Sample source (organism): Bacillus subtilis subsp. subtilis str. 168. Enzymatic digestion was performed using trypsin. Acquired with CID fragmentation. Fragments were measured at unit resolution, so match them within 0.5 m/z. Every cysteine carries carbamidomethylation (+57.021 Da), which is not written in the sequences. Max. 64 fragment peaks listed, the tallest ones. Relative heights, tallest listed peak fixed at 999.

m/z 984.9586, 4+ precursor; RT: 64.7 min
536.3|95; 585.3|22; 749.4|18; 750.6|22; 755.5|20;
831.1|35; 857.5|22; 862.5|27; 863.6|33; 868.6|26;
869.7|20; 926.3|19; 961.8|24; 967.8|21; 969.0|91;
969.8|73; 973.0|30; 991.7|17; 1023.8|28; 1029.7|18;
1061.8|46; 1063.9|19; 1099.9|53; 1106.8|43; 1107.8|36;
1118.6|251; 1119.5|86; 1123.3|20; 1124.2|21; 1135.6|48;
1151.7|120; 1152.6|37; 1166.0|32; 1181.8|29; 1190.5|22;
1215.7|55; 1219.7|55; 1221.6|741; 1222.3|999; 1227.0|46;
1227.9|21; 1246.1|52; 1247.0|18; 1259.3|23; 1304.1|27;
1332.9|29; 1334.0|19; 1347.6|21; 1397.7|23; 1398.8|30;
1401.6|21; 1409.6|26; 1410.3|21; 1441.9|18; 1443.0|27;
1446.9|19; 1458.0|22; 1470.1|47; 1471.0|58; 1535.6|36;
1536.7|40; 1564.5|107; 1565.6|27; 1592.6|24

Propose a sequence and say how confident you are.
M(ox)QPLVGIIMGSTSDWETMKHACDILDELNVPYEK, 0.95

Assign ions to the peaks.
1221.6 (y32^3+ or b32^3+); 1118.6 (y29^3+); 536.3 (y4); 1219.7 (y10); 1106.8 (y9); 1107.8 (y9 iso1); 1332.9 (y11); 862.5 (y7); 868.6 (b8); 1397.7 (y23^2+); 585.3 (b5); 755.5 (b7); 1334.0 (y11 iso1); 749.4 (y6)